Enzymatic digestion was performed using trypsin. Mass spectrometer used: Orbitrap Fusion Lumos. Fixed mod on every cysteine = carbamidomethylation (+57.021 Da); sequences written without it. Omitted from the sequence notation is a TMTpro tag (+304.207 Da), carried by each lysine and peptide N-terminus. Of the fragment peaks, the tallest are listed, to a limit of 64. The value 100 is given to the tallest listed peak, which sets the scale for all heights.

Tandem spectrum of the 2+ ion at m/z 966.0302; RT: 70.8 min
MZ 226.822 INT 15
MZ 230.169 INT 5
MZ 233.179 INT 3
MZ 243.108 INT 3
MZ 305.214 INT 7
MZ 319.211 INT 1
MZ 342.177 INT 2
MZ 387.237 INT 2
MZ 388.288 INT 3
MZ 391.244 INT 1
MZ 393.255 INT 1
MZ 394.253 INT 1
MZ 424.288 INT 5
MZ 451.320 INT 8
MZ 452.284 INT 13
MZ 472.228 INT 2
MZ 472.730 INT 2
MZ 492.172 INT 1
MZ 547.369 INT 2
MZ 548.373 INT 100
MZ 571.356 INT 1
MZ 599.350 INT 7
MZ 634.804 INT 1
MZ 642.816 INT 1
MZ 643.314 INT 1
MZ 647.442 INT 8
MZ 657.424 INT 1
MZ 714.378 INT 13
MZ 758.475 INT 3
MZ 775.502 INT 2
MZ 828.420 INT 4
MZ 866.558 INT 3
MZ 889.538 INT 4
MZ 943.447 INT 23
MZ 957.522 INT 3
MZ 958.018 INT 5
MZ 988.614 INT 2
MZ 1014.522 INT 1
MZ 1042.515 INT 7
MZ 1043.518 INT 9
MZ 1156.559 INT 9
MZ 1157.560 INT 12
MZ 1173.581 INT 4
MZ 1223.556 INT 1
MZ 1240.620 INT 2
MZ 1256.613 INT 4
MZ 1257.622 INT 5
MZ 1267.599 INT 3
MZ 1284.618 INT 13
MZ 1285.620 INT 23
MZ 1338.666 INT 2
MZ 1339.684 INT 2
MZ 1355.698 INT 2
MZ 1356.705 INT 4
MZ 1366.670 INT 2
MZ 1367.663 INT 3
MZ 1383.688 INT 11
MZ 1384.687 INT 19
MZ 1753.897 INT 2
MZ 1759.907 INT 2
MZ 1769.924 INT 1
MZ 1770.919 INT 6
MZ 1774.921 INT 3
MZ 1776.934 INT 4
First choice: FFDNDVNQVPK - 0.99
Mods: only the fixed ones
Formula: C76[13C]14H137N17[15N]4O25
Precursor error: +0.7 ppm
Explained intensity: 69%
Fragment annotation: internal-NQ = 243.11, cleaved tag = 305.21, internal-VNQ = 342.18, a1 = 424.29, y1 = 451.32, b1 = 452.28, internal-FDND = 492.17, y2 = 548.37, a2 = 571.36, b2 = 599.35, y3 = 647.44, b3 = 714.38, y4-17 = 758.48, y4 = 775.50, b4 = 828.42, y5 = 889.54, b5 = 943.45, prec-17(2+) = 957.52, prec-17(2+)+i = 958.02, y6 = 988.61, a6 = 1014.52, b6 = 1042.52, b6+i = 1043.52, b7 = 1156.56, b7+i = 1157.56, b8-17 = 1267.60, b8 = 1284.62, a9 = 1355.70, b9-17 = 1366.67, b9-17+i = 1367.66, b9 = 1383.69